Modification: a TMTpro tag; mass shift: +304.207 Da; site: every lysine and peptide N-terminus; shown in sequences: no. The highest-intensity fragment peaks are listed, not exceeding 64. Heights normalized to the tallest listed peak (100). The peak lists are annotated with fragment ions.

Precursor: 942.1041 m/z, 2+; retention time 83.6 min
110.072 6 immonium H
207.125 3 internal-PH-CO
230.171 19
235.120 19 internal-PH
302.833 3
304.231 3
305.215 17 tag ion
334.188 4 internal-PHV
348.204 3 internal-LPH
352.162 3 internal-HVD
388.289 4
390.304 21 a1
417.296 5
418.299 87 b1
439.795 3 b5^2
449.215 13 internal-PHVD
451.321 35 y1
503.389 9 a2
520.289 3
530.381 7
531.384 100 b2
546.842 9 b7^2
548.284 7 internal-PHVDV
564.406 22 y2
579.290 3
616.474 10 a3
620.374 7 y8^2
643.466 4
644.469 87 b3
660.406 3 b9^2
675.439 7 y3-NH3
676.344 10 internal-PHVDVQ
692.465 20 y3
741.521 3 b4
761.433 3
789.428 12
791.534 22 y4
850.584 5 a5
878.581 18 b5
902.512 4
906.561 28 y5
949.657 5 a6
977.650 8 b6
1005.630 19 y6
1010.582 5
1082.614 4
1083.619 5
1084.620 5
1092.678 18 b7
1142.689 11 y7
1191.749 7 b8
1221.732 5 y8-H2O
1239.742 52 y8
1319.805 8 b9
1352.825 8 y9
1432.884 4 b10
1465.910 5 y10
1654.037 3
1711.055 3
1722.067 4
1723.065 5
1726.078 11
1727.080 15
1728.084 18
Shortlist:
1) LILPHVDVQLK (confident)
Modified residues: only the fixed ones
Molecular formula: C76[13C]14H153N17[15N]4O21
Calculated monoisotopic mass: 1882.1901 Da
Bonds covered: 10 of 10
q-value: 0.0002
Protein match: Isocitrate dehydrogenase [NADP], mitochondrial (Idh2, P54071)
Residues: 70-80
Species: Mus musculus

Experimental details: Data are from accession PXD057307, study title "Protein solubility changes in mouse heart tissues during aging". Source organism: Mus musculus. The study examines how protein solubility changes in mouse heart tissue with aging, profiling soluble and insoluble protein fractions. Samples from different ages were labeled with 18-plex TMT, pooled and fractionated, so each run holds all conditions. Recorded for this sample: material: heart tissue; fraction: 40. Digestion: trypsin. Mass spectrometer Q Exactive HF, fragmentation HCD.